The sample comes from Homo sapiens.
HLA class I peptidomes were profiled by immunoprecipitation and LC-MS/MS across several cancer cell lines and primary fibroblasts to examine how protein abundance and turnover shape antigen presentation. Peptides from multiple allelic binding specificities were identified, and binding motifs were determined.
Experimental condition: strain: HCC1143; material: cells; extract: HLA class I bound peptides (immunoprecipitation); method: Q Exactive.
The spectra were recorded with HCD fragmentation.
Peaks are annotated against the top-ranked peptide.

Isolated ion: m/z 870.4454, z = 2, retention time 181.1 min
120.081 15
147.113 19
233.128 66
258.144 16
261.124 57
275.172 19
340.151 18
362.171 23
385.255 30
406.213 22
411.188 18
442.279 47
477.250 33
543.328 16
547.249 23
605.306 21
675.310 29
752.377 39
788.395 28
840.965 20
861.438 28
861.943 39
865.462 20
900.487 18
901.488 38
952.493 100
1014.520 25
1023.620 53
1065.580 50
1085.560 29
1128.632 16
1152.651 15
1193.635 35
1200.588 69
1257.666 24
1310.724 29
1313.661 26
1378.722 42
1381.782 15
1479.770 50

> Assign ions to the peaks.
y1 +K (147.113); y2 +Q (275.172); y3 +M (406.213); y4 +A (477.250); y5 +Q (605.306); y6 +F (752.377); y7 +L (865.462); y8 +S (952.493); y9 +I (1065.580); y10 +Q (1193.635); y12 +GQ (1378.722); y13 +T (1479.770); b2 +PY (261.124); b3 +T (362.171); b5 +GQ (547.249); b6 +Q (675.310); b7 +I (788.395); y2-NH3 (258.144); a2 (233.128); parent-H2O 2+ (861.438); imm. F (120.081); parent-H2O 2+ isotope (861.943)

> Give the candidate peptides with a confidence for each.
- PYTGQQISLFQAMQK (very high)

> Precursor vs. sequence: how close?
Against the calculated m/z of 870.4429, the error is +2.9 ppm.

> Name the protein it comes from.
Plectin (PLEC, Q15149), residues 2917 to 2931 (not unique: other genes encoding it, 1).

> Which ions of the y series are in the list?
y1, y2, y3, y4, y5, y6, y7, y8, y9, y10, y12 and y13.

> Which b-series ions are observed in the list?
b2, b3, b5, b6 and b7.